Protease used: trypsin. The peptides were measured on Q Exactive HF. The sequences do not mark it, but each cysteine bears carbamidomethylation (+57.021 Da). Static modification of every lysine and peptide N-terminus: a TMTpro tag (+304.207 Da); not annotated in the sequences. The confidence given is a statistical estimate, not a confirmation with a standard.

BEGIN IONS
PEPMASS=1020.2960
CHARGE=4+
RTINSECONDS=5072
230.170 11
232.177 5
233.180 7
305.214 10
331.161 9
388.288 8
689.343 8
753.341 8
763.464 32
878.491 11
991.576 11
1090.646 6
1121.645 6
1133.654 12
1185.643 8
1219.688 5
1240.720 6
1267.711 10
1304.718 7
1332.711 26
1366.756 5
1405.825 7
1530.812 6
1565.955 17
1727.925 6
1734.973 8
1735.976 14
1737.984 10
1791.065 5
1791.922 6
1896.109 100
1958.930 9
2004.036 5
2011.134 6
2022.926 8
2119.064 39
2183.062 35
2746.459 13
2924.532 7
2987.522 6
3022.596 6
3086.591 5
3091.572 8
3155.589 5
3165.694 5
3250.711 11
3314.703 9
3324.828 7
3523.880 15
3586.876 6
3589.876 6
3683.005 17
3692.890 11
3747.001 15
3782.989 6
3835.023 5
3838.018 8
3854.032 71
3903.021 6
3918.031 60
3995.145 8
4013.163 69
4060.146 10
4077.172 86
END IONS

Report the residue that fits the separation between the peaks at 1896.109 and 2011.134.
The distance between the peaks is 115.025, which fits the residue mass of aspartate (D), 115.027.

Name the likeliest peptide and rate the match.
GEM(ox)DKFPTFNFEDPKFEVLDKPQS
Confidence: 0.99

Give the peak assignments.
305.21,intact tag
331.16,y3
689.34,b4-CH4SO
753.34,b4
763.46,y4
878.49,y5
991.58,y6
1090.65,y7
1121.65,b5-CH4SO
1185.64,b5
1219.69,y8
1304.72,a6
1332.71,b6
1366.76,y9
1530.81,b8
1727.93,b10-CH4SO
1791.92,b10
1896.11,y11
2004.04,b12-CH4SO
2011.13,y12
2119.06,b13-CH4SO
2183.06,b13
2746.46,y18
2924.53,b17-CH4SO
3523.88,y22-CH4SO

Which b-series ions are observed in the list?
b4, b5, b6, b8, b10 and b13.